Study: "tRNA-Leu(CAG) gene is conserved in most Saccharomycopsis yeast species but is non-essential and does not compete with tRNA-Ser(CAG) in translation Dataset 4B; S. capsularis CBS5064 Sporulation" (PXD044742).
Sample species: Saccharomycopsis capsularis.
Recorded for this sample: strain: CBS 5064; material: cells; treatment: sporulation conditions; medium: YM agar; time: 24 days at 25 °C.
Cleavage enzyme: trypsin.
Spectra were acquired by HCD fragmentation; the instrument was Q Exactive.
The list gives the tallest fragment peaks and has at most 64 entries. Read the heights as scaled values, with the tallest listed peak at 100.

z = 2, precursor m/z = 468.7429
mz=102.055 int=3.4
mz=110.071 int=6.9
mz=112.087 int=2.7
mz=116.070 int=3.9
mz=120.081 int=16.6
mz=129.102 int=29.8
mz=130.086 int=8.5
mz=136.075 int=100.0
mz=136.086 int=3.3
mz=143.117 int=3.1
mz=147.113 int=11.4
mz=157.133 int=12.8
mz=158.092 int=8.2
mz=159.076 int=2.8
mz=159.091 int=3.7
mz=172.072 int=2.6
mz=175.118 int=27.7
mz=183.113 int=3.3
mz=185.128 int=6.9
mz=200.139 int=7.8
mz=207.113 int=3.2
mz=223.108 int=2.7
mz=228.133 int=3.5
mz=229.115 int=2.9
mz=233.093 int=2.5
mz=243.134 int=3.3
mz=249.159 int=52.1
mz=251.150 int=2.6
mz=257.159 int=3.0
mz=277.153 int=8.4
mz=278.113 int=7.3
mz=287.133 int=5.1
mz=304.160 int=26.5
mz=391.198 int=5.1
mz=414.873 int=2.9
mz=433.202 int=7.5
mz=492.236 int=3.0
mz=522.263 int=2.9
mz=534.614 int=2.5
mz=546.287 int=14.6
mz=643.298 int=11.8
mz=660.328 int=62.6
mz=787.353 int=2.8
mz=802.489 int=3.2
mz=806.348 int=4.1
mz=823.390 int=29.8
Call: IYNLEER
Chance of being right: 0.99
Molecular formula: C41H65N11O14
Calculated mass: 935.4712 Da
Precursor error: +0.0 ppm
Backbone bonds with an ion: 6 of 6
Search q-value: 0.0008
Precursor neutral mass: 935.471 Da
Order taken from the database: none
Assigned peaks: 102.055 imm E | 112.087 imm R-NH3 | 136.075 imm Y | 158.092 y1-NH3 | 175.118 y1 | 200.139 internal NL-CO | 228.133 internal NL | 243.134 internal LE | 249.159 a2 | 277.153 b2 | 278.113 internal YN | 287.133 y2-NH3 | 304.160 y2 | 391.198 b3 | 433.202 y3 | 546.287 y4 | 643.298 y5-NH3 | 660.328 y5 | 823.390 y6